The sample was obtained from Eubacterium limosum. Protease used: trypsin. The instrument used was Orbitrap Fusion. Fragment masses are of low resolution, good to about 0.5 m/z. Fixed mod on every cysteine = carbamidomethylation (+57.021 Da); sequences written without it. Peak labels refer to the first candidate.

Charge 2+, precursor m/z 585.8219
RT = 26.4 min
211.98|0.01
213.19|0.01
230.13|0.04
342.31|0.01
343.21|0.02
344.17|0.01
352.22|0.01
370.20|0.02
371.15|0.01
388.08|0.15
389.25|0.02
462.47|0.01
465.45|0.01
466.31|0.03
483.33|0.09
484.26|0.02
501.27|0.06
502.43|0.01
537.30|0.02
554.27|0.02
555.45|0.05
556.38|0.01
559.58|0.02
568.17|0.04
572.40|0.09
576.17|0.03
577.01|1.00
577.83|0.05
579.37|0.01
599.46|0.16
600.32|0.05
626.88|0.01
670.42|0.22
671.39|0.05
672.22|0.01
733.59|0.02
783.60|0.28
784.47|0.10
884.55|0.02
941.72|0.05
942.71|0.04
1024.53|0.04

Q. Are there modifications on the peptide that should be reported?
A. Negative.

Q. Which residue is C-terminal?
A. Lysine, i.e. K.

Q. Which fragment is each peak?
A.
599.46 → y5+
670.42 → y6+ +A
783.60 → y7+ +L
884.55 → y8+ +T
941.72 → y9+ +G
230.13 → b2+ +ND
388.08 → b4+ +GT
501.27 → b5+ +L
572.40 → b6+ +A
1024.53 → b10+
370.20 → b4-H2O+
483.33 → b5-H2O+
554.27 → b6-H2O+
577.01 → p-H2O++
389.25 → b4+ isotope
600.32 → y5+ isotope
671.39 → y6+ isotope
784.47 → y7+ isotope
942.71 → y9+ isotope

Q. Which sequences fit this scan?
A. NDGTLAPELIK
ID confidence: confident, 99%

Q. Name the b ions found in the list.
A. b2, b4, b5, b6 and b10.